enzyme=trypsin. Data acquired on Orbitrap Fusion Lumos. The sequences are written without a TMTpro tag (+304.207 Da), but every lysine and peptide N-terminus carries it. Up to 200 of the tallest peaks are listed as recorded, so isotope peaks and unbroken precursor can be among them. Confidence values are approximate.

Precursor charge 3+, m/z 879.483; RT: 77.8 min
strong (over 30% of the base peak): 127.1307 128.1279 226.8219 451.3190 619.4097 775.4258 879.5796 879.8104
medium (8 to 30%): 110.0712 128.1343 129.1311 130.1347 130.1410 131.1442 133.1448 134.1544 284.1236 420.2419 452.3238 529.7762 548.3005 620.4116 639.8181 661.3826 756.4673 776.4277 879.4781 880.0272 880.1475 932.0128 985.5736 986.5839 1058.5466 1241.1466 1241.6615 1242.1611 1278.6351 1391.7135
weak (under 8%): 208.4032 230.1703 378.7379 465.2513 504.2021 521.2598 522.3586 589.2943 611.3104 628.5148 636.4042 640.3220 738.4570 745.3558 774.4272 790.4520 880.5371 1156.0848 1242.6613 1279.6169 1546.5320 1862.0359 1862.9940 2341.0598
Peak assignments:
mz,ion
451.3190,y1 +K
522.3586,y2 +A
619.4097,y3 +P
756.4673,y4 +H
378.7379,y4²⁺
985.5736,y7 +GTA
1862.0359,y15
420.2419,b1 +D
548.3005,b2 +Q
661.3826,b3 +L
775.4258,b4 +N
1058.5466,b7 +PGE
1278.6351,b9 +YG
1391.7135,b10 +L
738.4570,y4-H2O
879.4781,precursor³⁺
284.1236,int. PGE
110.0712,immonium H
127.1307,tag reporter
128.1279,tag reporter
128.1343,tag reporter
129.1311,tag reporter
130.1347,tag reporter
130.1410,tag reporter
131.1442,tag reporter
133.1448,tag reporter
134.1544,tag reporter
452.3238,y1 iso1
620.4116,y3 iso1
776.4277,b4 iso1
879.8104,precursor³⁺ iso1
880.1475,precursor³⁺ iso2
986.5839,y7 iso1
Best candidate: DQLNPGEYGLFLGTAHPAK
Certainty: 0.99
Formula: C108[13C]14H188N26[15N]4O34
Stretches of unproven order: P5-E7, Y8-G9, F11-L12, G13-A15